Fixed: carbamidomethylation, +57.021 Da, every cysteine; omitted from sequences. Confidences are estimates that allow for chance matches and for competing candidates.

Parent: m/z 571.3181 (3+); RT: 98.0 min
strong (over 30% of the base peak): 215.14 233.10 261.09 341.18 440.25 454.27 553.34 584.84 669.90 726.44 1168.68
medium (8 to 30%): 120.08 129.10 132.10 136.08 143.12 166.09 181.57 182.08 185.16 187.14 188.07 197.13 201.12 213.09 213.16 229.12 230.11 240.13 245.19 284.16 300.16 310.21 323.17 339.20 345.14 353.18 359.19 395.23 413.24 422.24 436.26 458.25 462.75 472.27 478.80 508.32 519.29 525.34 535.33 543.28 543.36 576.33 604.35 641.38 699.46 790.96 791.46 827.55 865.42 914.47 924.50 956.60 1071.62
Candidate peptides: {"MEIGLPDEKGRLQIL": "almost certain, 99%"}
PTMs: none | Molecular formula: C75H130N20O23S | Monoisotopic mass: 1710.9338 Da | Precursor mass error: -0.8 ppm | Matched intensity: 39% | Protein match: Vesicle-fusing ATPase (NSF, P46459) | Protein positions: 393-407 | Observed mass: 1710.932 Da | Specificity: one end was not made by the enzyme | Stretches of unproven order: G10-Q13
Fragment annotation:
ion	m/z
y1	132.10
a2	233.10
y2	245.19
b2	261.09
int EIG	300.16
int EIGL	413.24
y8++	478.80
y10-NH3++	576.33
y10++	584.84
y11++	641.38
y12++	669.90
y6	699.46
y13++	726.44
y14++	790.96
y14++ isotope	791.46
y7	827.55
y8	956.60
y9	1071.62
y10	1168.68

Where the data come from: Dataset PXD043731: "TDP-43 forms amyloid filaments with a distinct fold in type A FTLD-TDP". Sample from Homo sapiens. Proteins were digested with chymotrypsin. Instrument = Orbitrap Eclipse; fragmentation = HCD.